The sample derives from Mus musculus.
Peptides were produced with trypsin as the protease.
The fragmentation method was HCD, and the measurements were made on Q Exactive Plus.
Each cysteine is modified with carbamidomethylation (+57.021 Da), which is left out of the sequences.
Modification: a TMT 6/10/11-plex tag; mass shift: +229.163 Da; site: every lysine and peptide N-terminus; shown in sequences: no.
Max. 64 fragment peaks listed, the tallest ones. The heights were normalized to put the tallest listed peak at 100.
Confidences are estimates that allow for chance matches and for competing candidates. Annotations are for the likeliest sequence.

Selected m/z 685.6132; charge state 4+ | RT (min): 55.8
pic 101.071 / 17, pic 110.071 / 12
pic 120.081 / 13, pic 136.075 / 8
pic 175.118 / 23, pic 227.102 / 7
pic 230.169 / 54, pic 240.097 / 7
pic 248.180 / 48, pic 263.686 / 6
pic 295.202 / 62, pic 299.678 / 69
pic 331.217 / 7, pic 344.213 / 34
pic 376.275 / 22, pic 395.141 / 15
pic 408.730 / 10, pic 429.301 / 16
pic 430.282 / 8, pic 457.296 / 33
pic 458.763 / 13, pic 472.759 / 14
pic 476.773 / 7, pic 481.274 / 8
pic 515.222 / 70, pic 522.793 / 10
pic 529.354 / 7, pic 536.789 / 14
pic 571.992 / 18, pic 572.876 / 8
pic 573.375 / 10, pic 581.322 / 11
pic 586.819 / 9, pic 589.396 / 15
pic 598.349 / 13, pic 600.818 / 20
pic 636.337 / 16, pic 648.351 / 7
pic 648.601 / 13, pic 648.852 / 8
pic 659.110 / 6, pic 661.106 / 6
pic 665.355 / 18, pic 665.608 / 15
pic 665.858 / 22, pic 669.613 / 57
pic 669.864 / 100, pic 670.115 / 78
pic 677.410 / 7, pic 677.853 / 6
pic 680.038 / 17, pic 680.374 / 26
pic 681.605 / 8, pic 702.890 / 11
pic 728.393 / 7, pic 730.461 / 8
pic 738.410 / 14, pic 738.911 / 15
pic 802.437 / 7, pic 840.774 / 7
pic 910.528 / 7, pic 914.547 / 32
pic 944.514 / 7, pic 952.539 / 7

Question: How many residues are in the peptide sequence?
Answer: Residues: 19.

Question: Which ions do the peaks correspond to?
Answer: 175.12 -> y1, 589.40 -> y3, 295.20 -> y3++, 952.54 -> y6, 476.77 -> y6++, 598.35 -> b3, 299.68 -> b3++, 408.73 -> b5++, 944.51 -> b6, 472.76 -> b6++, 536.79 -> b7++, 600.82 -> b8++, 636.34 -> b9++, 581.32 -> b3-NH3, 728.39 -> b4-NH3, 669.61 -> precursor-CH4SO++++, 101.07 -> immonium Q, 120.08 -> immonium F, 230.17 -> tag ion, 669.86 -> precursor-CH4SO++++ M+1, 670.12 -> precursor-CH4SO++++ M+2

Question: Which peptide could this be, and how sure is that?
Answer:
- RPDFAQQQAM(ox)QQLTFDGKR: confident

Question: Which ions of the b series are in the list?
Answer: b3, b5, b6, b7, b8 and b9.

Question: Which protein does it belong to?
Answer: pre-mRNA 3' end processing protein WDR33 (Wdr33, Q8K4P0), residues 29 to 47.